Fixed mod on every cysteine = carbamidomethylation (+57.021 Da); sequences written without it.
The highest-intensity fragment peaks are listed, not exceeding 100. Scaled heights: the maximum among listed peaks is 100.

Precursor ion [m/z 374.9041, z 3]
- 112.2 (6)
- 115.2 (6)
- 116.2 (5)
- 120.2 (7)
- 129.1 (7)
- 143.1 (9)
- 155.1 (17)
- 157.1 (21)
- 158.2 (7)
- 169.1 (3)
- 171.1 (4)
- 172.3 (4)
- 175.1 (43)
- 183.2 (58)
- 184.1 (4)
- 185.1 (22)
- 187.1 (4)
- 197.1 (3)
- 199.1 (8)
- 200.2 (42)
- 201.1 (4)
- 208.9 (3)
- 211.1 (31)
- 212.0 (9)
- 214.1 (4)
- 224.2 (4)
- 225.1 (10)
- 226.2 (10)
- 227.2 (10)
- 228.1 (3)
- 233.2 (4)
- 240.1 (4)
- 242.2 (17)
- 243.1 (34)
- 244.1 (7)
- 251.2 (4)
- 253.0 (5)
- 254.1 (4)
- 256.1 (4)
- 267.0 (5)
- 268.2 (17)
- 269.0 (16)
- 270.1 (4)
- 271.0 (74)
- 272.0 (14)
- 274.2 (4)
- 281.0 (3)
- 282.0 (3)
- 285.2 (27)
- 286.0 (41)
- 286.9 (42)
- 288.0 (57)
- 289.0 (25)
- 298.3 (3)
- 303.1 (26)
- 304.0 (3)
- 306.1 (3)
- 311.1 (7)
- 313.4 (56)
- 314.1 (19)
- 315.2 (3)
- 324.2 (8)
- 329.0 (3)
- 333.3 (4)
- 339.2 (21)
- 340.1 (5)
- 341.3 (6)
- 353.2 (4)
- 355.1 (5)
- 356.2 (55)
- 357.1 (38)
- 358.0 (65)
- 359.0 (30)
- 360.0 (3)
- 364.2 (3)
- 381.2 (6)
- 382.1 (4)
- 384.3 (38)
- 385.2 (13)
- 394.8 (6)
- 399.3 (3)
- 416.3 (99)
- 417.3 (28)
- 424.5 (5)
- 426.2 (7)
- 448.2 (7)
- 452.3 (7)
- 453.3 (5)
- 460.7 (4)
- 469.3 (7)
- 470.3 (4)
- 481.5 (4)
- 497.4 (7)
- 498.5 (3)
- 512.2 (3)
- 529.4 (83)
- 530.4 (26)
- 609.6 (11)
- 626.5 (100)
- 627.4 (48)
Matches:
- IAAGAIPLIQR 99%
Modifications: none; Bonds covered: 7 of 10; Protein match: DUF4142 domain-containing protein (TK0001_1768, A0A2N9AMJ2); Location: 197-207; Observed mass: 1121.690 Da; Stretches of unproven order: I1-A2, A3-A5
Peak annotations: 175.1 -> y1; 303.1 -> y2; 416.3 -> y3; 529.4 -> y4; 626.5 -> y5; 314.1 -> y5(2+); 185.1 -> b2; 384.3 -> b5; 497.4 -> b6; 157.1 -> a2 or y1-H2O; 285.2 -> y2-H2O or a4; 385.2 -> b5 M+1; 417.3 -> y3 M+1; 498.5 -> b6 M+1; 530.4 -> y4 M+1; 627.4 -> y5 M+1

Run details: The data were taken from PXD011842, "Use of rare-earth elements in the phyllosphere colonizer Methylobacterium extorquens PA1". Sample organism: Methylorubrum extorquens PA1. Conditions of this sample: strain: PA1; material: bacterial cells; setting: in planta (Arabidopsis thaliana phyllosphere). Digested with trypsin. The fragmentation method was HCD, and the measurements were made on Orbitrap Fusion. Fragment tolerance: 0.5 m/z.